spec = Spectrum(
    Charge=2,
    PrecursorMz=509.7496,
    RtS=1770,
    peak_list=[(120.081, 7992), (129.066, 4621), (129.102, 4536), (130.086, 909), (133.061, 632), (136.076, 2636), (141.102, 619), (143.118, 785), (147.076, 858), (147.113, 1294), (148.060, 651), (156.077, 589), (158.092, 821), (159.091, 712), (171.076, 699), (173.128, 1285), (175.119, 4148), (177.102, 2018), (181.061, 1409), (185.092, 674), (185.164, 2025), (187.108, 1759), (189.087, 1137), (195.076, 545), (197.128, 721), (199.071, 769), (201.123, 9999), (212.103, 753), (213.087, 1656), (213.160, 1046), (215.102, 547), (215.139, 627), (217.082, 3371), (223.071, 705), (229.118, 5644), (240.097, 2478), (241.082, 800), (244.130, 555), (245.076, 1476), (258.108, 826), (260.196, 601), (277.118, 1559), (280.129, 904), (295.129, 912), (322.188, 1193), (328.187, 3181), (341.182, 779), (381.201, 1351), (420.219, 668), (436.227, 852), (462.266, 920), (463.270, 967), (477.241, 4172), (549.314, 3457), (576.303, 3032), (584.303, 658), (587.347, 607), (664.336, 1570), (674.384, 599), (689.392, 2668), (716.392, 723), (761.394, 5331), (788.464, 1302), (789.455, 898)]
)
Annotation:
  120.081 F immonium
  158.092 y1-NH3
  175.119 y1
  240.097 b2-H2O
  241.082 b2-NH3
  258.108 b2
  322.188 y2
  381.201 y6++
  436.227 y3
  549.314 y4
  664.336 y5
  761.394 y6
Best candidate: EQPDLNFR - confident, 99%
Modified residues: none
Molecular formula: C44H67N13O15
Calculated monoisotopic mass: 1017.4880 Da
Mass error: -3.2 ppm
Cleavages seen: 6 of 7
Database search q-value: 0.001
From protein: Amino acid transporter heavy chain SLC3A1 (Slc3a1, Q91WV7)
Location: 280-287
Species: Mus musculus
Observed mass: 1017.485 Da
Residues whose order the peaks leave open: E1-Q2

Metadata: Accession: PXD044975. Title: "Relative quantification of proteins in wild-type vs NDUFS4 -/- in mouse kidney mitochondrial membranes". Sample from Mus musculus. Conditions of this sample: material: kidney mitochondrial membranes; genotype: wild type; health: healthy; time: age 4-5 weeks. Digest: trypsin. The instrument in this experiment was Q Exactive HF; ions were fragmented by HCD.